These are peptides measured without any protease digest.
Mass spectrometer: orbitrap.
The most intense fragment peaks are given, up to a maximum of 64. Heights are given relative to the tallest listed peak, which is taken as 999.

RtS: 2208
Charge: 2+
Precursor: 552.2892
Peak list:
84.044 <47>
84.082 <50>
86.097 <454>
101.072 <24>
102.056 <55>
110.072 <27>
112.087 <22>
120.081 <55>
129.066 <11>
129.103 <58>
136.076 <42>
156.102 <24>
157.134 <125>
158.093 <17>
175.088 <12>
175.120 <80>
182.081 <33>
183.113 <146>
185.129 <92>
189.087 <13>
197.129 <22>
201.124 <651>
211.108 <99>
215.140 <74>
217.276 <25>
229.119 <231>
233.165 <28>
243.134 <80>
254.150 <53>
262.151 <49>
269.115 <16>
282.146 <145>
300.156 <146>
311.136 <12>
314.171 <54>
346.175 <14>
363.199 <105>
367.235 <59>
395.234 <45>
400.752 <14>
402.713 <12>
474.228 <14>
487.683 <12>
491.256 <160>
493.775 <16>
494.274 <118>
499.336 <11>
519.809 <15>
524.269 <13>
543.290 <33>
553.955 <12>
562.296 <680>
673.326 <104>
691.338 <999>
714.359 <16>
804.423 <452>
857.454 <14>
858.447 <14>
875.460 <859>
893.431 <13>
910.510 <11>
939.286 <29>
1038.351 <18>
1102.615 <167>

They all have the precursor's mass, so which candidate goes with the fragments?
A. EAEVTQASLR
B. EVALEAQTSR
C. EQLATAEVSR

Choose B, EVALEAQTSR.

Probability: 0.99
Interpreted peaks: 84.04 (immonium E-H2O), 86.10 (immonium L/I), 101.07 (immonium Q), 102.06 (a1), 112.09 (immonium R-NH3), 157.13 (internal AL-CO), 158.09 (y1-NH3), 175.12 (y1), 185.13 (internal AL), 189.09 (internal TS), 201.12 (a2), 211.11 (b2-H2O), 215.14 (internal LE-CO), 229.12 (b2), 243.13 (internal LE), 262.15 (y2), 282.15 (b3-H2O), 300.16 (b3), 314.17 (internal ALE), 346.18 (y6++), 363.20 (y3), 395.23 (b4-H2O), 402.71 (y7++), 474.23 (y4-NH3), 491.26 (y4), 524.27 (b5-H2O), 543.29 (precursor-H2O++), 562.30 (y5), 673.33 (y6-H2O), 691.34 (y6), 804.42 (y7), 857.45 (y8-H2O), 875.46 (y8)